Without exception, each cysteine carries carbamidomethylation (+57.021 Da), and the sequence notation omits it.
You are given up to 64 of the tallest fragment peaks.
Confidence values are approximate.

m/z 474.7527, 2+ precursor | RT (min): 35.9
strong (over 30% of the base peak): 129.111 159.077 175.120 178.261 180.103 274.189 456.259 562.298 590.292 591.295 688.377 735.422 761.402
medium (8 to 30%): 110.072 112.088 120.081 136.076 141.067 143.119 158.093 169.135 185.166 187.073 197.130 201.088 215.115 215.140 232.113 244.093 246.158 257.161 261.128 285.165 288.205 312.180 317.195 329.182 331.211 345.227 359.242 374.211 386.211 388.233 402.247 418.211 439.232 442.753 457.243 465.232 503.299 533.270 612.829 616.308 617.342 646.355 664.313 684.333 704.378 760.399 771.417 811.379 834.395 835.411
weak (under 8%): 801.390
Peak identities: 112.088 -> Imm-R-NH3, 158.093 -> y1-NH3, 175.120 -> y1, 197.130 -> b2-CH4SO, 257.161 -> y2-NH3, 261.128 -> b2, 274.189 -> y2, 329.182 -> internal-TAGV, 331.211 -> y3, 386.211 -> y8-CH4SO²⁺, 402.247 -> y4, 418.211 -> y8²⁺, 442.753 -> prec-CH4SO²⁺, 503.299 -> y5, 617.342 -> y6, 688.377 -> y7, 771.417 -> y8-CH4SO, 835.411 -> y8
Best candidate: LM[Oxidation]ANTAGVR (confidence 99%)
Molecular formula: C38H69N13O13S
Error: +5.3 ppm
Share of listed intensity explained: 34%
From protein: Inositol-1-monophosphatase (suhBb, Q2K236)
Position in protein: 192-200

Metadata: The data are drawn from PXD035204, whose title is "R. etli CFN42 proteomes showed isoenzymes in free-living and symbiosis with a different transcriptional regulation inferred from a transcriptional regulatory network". Origin (species): Rhizobium etli CFN 42. Recorded for this sample: strain: CFN42; material: bacteroids from root nodules; setting: symbiosis with Phaseolus vulgaris; time: 18 days post-inoculation. enzyme=trypsin. The measurements used LTQ as the mass spectrometer and HCD for fragmentation.